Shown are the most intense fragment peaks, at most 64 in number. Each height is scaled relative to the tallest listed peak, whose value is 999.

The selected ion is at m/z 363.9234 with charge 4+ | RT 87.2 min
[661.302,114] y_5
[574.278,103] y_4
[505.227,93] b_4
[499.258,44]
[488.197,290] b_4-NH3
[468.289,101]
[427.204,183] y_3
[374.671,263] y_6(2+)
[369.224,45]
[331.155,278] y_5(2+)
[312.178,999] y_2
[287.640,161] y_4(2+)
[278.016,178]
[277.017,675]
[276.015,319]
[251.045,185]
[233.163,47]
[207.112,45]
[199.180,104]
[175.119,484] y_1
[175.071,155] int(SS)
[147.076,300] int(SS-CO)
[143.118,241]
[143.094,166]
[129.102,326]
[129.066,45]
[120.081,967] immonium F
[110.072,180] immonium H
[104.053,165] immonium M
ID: KMMNLSSSFDHR
Certainty: 0.99
Modifications: none
Elemental formula: C60H97N19O19S2
Calculated monoisotopic mass: 1451.6650 Da
Error: -0.3 ppm
Explained intensity: 65%
Neutral mass: 1451.664 Da
Residues the ladder does not order: K1-N4, L5-S6

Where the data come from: The sample derives from Pseudomonas putida KT2440. The peptides come from proteins digested with trypsin. These spectra were measured on LTQ Orbitrap XL.